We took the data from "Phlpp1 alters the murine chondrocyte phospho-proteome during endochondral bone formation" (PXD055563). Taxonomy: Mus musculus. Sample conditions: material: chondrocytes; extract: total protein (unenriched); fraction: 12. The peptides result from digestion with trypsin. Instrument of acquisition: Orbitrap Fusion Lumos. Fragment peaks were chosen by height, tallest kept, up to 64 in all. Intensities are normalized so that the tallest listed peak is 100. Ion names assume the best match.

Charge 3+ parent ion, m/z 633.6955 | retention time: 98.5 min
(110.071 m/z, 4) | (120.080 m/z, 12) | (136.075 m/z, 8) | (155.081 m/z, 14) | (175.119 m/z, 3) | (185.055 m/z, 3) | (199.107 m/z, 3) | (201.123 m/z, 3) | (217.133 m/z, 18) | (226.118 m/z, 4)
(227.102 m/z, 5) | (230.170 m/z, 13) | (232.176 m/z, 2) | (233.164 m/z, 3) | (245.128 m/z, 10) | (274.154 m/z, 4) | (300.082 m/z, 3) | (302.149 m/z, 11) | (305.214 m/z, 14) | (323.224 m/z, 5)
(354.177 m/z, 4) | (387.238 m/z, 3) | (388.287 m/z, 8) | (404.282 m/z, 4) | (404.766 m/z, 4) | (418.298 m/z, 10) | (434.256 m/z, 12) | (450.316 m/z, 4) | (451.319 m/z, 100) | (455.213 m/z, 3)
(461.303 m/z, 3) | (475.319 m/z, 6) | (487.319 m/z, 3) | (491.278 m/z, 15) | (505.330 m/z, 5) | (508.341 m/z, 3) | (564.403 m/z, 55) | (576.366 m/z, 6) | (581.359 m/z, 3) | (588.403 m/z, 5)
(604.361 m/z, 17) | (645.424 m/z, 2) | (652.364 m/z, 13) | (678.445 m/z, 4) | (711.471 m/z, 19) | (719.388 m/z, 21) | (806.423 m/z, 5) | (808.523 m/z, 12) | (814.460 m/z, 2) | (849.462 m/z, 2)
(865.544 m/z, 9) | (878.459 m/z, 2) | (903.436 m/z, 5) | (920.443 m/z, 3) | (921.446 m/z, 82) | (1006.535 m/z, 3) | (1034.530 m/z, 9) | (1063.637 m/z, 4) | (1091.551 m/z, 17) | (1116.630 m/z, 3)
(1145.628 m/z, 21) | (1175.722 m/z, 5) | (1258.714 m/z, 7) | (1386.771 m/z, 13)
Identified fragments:
y1: 451.319
y2: 564.403
y3: 711.471
y4: 808.523
y4²⁺: 404.766
y5: 865.544
b1: 434.256
b2: 491.278
b3: 604.361
b4: 719.388
b5: 806.423
b6: 921.446
b7: 1034.530
b8: 1091.551
b6-H2O: 903.436
a3: 576.366
a7: 1006.535
internal GP: 155.081
internal PF-CO: 217.133
internal PF: 245.128
internal GPF: 302.149
imm F: 120.080
tag ion: 305.214
Hits:
1. [TMTpro]-EGIDSDIGPFIK[TMTpro]: confident, 99%
Modified residues: a TMTpro tag on the N-terminus and a TMTpro tag on K12 | Formula: C74[13C]14H141N15[15N]4O26 | Calculated mass: 1898.0646 Da | Share of listed intensity explained: 69% | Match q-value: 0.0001 | Protein match: Tyrosine-protein kinase JAK1 (Jak1, P52332) | Organism: Mus musculus | Order not fixed by the main ion series: none